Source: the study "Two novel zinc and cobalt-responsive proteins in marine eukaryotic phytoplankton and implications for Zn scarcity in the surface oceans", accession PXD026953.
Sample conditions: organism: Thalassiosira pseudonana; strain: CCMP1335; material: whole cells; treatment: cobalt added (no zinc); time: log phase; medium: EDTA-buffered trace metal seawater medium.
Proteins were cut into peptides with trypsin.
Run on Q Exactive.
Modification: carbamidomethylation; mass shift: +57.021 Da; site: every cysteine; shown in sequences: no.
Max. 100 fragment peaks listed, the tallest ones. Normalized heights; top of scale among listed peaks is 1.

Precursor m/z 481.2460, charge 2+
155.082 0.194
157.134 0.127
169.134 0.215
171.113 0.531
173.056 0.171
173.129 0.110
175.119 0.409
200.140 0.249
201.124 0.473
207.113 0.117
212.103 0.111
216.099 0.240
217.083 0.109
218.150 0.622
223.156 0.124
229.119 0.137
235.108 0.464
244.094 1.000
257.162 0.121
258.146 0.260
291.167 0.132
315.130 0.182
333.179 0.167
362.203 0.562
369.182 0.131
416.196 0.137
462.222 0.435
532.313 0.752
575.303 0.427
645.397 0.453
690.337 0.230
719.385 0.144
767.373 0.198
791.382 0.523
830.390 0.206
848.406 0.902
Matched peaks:
ion	m/z
y8	848.406
y2	218.150
b2	171.113
y7	791.382
y2-NH3	201.124
y4	462.222
y5	575.303
y2-H2O	200.140
y6	690.337
y8-H2O	830.390
y3	333.179
y8-NH3++	416.196
internal DI	229.119
b4-H2O	369.182
internal TD	217.083
Rank 1: IGTDIEDAK
How sure: 99%
Theoretical neutral mass: 960.4764 Da
Precursor mass error: +1.1 ppm
Explained intensity: 46%
Bond coverage: 7 of 8
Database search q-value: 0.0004
Neutral mass: 960.477 Da
Order taken from the database: A8-K9